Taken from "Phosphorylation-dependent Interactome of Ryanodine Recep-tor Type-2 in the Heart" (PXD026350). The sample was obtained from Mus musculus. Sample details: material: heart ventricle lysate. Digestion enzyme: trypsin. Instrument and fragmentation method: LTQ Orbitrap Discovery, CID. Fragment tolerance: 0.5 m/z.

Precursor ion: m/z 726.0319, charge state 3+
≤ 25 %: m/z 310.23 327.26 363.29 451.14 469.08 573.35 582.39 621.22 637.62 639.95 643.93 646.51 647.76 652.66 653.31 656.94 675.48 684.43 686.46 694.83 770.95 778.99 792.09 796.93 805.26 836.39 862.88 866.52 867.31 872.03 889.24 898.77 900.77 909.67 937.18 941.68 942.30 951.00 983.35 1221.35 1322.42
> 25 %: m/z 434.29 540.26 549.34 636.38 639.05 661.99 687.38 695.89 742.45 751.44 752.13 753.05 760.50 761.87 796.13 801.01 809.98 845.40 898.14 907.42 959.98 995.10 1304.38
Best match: (+57.02)-EATQAVLDKPETLSSDASTR
Probability: 40%
Lower-ranked matches: E(+57.02)ATQAVLDKPETLSSDASTR [30%]
Positional isomers that this scan does not fully resolve.
Observed mass: 2175.074 Da
Ion assignments (best match):
- 760.50: y14++
- 540.26: b5-H2O or y15+++
- 636.38: y6
- 845.40: y16++
- 661.99: b12-H2O++
- 434.29: y4
- 809.98: y15++
- 549.34: y5
- 959.98: y18++
- 907.42: b17++
- 582.39: y11++
- 951.00: b18++ or y18-H2O++
- 646.51: y12++
- 363.29: y3
- 770.95: b14++
- 836.39: y8
- 909.67: y17++
- 872.03: b16++